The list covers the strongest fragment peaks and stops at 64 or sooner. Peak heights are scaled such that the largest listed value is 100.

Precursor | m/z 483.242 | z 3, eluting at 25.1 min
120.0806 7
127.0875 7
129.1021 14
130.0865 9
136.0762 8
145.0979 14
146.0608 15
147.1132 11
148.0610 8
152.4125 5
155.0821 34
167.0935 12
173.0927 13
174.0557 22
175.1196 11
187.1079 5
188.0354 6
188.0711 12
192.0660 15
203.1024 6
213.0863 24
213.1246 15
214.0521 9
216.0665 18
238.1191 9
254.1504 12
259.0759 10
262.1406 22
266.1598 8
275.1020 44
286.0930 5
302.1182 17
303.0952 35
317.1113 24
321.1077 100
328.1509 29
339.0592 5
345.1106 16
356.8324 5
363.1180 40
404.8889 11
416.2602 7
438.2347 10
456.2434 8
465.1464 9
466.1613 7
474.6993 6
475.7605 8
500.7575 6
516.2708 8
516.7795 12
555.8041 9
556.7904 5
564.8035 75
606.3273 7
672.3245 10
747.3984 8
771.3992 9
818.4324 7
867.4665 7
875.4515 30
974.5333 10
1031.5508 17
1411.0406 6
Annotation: 147.11 -> y1 +K | 262.14 -> y2 +D | 747.40 -> y6 | 818.43 -> y7 +A | 875.45 -> y8 +G | 438.23 -> y8^2 | 974.53 -> y9 +V | 1031.55 -> y10 +G | 516.27 -> y10^2 | 564.80 -> y11^2 +P | 173.09 -> b2 +AT | 129.10 -> y1-18 | 130.09 -> y1-17 | 555.80 -> y11-18^2 | 155.08 -> b2-18 | 302.12 -> b3-18 | 145.10 -> a2 | 254.15 -> internal PGV
Likeliest peptide: ATM(+15.99)PGVGATLRDDK 0.90
Calculated mass: 1446.7137 Da | Explained intensity: 33% | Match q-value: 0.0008 | Order taken from the database: A1-T2, T9-D12

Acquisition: Organisms in this study: Lathyrus oleraceus and Aspergillus oryzae RIB40. The study asks how spore inoculum size affects solid-state fermentation of whole yellow pea by Aspergillus oryzae, grown for 7 days. Aqueous extracts of colonized peas from different inoculum sizes were compared by secretome proteomics, alongside enzyme assays, colonization, biomass loss and sporulation. Experimental condition: material: aqueous extract of colonized pea; time: 7 days; medium: whole yellow pea (solid-state fermentation). The peptides come from proteins digested with trypsin. The instrument used was Orbitrap Exploris 480.